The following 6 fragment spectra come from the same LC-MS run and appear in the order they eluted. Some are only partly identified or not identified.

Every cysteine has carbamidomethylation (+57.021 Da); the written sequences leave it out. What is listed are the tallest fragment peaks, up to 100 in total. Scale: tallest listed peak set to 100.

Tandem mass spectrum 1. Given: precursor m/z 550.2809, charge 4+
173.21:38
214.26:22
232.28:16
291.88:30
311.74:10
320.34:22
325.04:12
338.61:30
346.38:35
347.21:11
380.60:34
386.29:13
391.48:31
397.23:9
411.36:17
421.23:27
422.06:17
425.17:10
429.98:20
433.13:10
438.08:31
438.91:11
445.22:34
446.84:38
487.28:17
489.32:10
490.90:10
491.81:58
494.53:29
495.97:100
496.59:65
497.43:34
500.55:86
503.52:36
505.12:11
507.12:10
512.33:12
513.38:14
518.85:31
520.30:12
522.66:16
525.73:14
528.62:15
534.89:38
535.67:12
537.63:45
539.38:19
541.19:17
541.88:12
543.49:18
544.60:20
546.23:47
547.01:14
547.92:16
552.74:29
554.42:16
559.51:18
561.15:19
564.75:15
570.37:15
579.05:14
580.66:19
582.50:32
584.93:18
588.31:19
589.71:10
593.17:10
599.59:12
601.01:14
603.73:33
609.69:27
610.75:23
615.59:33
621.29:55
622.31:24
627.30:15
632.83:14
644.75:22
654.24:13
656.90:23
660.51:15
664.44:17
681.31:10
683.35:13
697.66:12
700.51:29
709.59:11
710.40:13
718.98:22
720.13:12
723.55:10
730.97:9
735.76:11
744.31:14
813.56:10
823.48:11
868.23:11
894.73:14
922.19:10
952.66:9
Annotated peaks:
232.28: y2 +GR
346.38: y3 +N
445.22: y4 +V
582.50: y5 +H
710.40: y6 +Q
391.48: y7(2+) +A
894.73: y8 +L
744.31: y13(2+)
496.59: y13(3+)
621.29: y17(3+)
554.42: b5
603.73: b11(2+)
709.59: b13(2+) +VL
320.34: b3-18
173.21: a2
546.23: precursor-18(4+)
Proposed peptide: SIHTDGTHENIVLAQHVNGR
Match probability: 0.99
Mods: none; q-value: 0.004

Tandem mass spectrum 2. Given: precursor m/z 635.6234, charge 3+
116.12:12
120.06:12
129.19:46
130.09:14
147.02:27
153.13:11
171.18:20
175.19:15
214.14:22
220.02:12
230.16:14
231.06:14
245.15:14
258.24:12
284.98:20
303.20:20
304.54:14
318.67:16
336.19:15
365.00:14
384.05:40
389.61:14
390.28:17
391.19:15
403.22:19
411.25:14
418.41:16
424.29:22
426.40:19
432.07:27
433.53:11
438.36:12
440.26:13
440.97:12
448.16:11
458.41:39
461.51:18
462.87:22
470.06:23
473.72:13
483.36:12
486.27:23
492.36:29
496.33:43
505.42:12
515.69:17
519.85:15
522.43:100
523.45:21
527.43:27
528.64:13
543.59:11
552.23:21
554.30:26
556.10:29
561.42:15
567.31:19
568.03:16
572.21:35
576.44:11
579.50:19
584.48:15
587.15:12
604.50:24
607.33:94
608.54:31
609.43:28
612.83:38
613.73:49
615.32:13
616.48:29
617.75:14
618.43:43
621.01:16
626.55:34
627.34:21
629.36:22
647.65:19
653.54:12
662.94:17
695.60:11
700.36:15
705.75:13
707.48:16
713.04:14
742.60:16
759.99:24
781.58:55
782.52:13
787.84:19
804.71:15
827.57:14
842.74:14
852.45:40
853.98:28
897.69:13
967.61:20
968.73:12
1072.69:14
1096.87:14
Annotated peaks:
147.02: y1 +K
458.41: y4 +PTL
618.43: y5 +C
781.58: y6 +Y
852.45: y7 +A
967.61: y8 +D
230.16: b2 +TK
418.41: b4 +GM
470.06: b9(2+)
527.43: b10(2+) +D
129.19: y1-18
782.52: y6 iso1
968.73: y8 iso1
Proposed peptide: TKGMM(ox)ASTNDAYCPTLK
Match probability: 0.75
Alternative assignments: TKGM(ox)MASTNDAYCPTLK 0.25

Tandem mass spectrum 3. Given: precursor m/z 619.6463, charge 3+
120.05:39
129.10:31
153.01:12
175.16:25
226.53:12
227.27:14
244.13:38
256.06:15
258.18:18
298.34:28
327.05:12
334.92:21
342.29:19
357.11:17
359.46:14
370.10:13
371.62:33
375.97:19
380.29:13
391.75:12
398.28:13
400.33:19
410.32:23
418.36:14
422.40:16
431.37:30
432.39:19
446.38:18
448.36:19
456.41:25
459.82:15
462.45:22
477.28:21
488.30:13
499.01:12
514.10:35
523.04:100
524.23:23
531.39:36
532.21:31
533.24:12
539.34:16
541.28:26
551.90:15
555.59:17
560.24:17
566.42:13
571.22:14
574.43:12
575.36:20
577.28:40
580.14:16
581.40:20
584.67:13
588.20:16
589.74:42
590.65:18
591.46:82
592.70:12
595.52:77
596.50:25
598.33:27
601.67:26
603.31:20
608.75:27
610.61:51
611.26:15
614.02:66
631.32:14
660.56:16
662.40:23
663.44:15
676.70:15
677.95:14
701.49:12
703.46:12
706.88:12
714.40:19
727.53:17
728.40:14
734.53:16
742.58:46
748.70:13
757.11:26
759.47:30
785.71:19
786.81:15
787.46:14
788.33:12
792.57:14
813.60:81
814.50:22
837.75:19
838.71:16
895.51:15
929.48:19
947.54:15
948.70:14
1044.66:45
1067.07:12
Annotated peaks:
175.16: y1 +R
759.47: y7
947.54: y9 +TS
1044.66: y10 +P
523.04: y10(2+)
595.52: b7
298.34: b7(2+)
742.58: b8 +F
813.60: b9 +A
129.10: a1
120.05: immonium F
596.50: b7 iso1
814.50: b9 iso1
Proposed peptide: RAAAPGAFAPTSGAEETPR
Match probability: 0.98
Mods: none; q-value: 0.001

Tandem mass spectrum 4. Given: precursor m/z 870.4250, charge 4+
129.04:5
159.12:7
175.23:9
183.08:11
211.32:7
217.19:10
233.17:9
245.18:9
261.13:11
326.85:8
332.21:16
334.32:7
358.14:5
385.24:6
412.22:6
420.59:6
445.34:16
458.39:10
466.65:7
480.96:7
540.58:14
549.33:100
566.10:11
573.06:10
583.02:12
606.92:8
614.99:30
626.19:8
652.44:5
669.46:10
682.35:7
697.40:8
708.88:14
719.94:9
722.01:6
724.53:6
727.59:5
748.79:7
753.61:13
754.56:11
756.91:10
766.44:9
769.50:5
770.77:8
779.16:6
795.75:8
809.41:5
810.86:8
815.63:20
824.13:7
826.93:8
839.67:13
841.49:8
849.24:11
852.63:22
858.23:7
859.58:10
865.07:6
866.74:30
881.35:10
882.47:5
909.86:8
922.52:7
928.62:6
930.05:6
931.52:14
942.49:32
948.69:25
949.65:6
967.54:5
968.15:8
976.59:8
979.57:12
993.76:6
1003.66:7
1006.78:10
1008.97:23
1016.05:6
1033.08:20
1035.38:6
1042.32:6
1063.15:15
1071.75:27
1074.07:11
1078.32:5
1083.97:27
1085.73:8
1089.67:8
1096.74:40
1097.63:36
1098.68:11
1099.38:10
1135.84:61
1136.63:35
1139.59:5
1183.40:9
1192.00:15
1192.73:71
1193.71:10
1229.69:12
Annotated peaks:
175.23: y1 +R
652.44: y5
326.85: y5(2+)
753.61: y6 +T
852.63: y7 +V
1096.74: y9 +PF
669.46: y11(2+) +QL
815.63: y20(3+)
942.49: y23(3+) +HNE
358.14: b4
948.69: b17(2+)
1071.75: b19(2+) +MD
1135.84: b20(2+) +Q
909.86: b24(3+)
159.12: a2
Proposed peptide: DANGVVVHNEDREIMTDMDQLPFVTSVYKR
Match probability: 0.99
Mods: none; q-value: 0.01

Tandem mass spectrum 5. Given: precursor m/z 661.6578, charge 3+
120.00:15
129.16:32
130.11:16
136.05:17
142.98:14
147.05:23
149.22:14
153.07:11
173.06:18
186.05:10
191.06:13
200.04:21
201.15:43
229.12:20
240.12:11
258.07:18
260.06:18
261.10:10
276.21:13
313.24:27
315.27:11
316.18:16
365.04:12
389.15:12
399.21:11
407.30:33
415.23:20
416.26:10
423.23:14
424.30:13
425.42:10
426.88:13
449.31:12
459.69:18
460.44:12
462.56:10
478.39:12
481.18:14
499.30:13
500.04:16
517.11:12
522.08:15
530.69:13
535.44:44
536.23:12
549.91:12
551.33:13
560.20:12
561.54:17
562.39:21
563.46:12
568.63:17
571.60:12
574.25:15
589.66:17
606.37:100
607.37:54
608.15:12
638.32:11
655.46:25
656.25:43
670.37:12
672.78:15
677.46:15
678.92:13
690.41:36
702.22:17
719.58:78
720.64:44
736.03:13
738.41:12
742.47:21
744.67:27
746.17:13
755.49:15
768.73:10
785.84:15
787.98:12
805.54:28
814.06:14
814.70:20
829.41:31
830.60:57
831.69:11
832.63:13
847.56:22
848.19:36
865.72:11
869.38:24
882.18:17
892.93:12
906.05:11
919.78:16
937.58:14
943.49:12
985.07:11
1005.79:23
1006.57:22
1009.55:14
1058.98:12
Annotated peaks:
147.05: y1 +K
276.21: y2 +E
407.30: y3 +M
535.44: y4 +Q
606.37: y5 +A
719.58: y6 +L
847.56: y7 +Q
768.73: y13(2+)
561.54: b5
690.41: b6 +E
805.54: b7 +D
129.16: y1-18
315.27: b3-18
120.00: immonium F
720.64: y6 iso1
Proposed peptide: GKFDLEDLSMQLAQMEK
Match probability: 0.99
Mods: none; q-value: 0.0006

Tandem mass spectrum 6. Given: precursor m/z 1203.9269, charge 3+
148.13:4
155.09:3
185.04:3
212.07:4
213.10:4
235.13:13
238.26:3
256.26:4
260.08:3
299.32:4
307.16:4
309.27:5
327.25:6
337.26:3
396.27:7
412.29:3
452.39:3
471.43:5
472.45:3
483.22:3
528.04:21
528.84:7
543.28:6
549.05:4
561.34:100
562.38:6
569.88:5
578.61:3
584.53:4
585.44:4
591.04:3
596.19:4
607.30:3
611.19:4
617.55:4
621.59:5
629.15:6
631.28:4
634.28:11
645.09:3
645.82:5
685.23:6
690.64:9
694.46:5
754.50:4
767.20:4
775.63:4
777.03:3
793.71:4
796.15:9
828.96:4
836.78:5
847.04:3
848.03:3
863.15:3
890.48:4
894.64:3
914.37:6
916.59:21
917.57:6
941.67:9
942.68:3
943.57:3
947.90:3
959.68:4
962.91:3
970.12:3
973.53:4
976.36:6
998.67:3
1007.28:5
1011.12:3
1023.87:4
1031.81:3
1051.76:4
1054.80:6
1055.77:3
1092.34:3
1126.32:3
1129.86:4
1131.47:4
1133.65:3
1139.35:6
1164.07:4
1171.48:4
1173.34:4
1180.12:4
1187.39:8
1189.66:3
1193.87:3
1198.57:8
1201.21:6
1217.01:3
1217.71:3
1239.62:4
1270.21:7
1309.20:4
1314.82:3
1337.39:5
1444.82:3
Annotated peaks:
148.13: y1 +E
235.13: y2 +S
561.34: y6
973.53: y10
1189.66: y12 +SE
941.67: b10
528.04: b11(2+) +I
634.28: b13(2+) +LV
690.64: b14(2+) +I
562.38: y6 iso1
942.68: b10 iso1
Proposed peptide: ALQKGGAEADILVIEGYDGPQPVVSEPSPMPGTASE
Match probability: 0.90
Mods: none; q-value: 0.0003

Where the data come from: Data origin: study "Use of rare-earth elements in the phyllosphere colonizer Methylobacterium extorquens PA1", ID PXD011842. Species: Methylorubrum extorquens PA1. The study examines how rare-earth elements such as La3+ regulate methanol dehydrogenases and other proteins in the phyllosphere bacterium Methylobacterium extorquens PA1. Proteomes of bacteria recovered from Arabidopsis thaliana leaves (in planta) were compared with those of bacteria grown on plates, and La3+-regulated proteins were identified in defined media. Sample details: strain: PA1; material: bacterial cells. The digesting enzyme was trypsin. The fragmentation method was HCD, and the measurements were made on Orbitrap Fusion. The fragment scans are low resolution (about ±0.5 m/z).